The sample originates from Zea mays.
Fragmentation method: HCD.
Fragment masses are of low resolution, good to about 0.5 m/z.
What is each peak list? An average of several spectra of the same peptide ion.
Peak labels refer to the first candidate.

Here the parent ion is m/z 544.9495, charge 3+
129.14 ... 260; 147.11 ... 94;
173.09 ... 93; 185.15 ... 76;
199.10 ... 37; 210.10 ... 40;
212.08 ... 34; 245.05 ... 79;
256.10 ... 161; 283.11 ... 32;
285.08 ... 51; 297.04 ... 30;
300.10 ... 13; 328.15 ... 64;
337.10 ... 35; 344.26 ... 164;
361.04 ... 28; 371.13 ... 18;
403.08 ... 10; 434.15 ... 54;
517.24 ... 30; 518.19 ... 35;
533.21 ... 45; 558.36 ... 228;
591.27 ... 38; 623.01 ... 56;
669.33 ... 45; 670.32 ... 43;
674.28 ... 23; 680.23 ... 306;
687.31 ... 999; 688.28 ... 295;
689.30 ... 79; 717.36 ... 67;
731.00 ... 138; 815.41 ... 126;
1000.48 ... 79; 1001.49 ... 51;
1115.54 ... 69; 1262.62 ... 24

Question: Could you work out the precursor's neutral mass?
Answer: Take the m/z, subtract 1.00728, multiply what remains by 3, and you get 1631.827 Da.

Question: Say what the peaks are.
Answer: 173.09 b2 or y3²⁺ | 256.10 b3-H2O | 328.15 y3-NH3 | 344.26 y7²⁺ | 371.13 b4 | 518.19 b5 | 533.21 y5 | 558.36 y11²⁺ | 669.33 y7-H2O | 680.23 y13²⁺ | 687.31 y7 | 688.28 y7 iso1 | 731.00 y14²⁺ | 815.41 y8 | 1000.48 y10 | 1001.49 y10 iso1 | 1115.54 y11 | 1262.62 y12

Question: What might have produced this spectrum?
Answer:
1. ATTPFDGQKPGTSGLR [0.99]